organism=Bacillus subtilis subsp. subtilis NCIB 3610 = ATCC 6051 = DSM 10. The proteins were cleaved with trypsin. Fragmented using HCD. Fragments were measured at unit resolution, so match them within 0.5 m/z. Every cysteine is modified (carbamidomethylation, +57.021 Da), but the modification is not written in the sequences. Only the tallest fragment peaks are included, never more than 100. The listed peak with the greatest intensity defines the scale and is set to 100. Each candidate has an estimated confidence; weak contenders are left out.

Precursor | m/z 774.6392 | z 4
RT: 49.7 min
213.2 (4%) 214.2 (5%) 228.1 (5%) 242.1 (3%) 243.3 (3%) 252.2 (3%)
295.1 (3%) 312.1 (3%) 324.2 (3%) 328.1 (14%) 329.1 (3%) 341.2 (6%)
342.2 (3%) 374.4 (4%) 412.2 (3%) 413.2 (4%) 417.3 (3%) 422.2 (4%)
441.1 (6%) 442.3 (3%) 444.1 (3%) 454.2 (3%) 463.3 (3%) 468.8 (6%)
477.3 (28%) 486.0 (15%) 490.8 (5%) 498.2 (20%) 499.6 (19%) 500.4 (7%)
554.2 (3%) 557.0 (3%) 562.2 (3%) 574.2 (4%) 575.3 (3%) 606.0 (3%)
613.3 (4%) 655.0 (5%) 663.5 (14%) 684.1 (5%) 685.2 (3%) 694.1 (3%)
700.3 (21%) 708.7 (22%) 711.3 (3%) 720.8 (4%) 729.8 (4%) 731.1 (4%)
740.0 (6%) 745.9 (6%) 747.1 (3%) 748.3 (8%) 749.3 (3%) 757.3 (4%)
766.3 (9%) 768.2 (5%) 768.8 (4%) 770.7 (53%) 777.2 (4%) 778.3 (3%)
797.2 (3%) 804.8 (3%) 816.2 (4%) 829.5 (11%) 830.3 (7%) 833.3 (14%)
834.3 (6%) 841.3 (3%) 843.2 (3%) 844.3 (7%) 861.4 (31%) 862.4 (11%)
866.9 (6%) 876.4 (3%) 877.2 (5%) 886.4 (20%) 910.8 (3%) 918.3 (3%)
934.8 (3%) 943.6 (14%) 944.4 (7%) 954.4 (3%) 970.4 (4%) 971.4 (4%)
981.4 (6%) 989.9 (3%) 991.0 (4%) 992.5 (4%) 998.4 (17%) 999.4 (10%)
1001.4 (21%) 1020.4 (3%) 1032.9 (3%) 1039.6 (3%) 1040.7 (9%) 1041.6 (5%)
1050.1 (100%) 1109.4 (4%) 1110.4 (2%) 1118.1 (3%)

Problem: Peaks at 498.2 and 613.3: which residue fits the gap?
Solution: The gap comes to 115.1. The residue that fits is aspartate (D), residue mass 115.0.

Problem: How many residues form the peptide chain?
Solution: 26 amino acid residues.

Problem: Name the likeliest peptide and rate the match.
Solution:
* QGYRENLHPDDLIEGYRELLADSVHR (secure)

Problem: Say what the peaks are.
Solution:
mz,ion
312.1,y2
498.2,y4
613.3,y5
1039.6,y9
708.7,y12^2
829.5,y14^2
886.4,y15^2
943.6,y16^2
1001.4,y17^2
700.3,y18^3
748.3,b6
861.4,b7
998.4,b8
499.6,b8^2
663.5,b11^2
1040.7,y18-18^2
749.3,b6 M+1
862.4,b7 M+1
999.4,b8 M+1

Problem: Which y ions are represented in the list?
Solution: y2, y4, y5, y9, y12, y14, y15, y16, y17 and y18.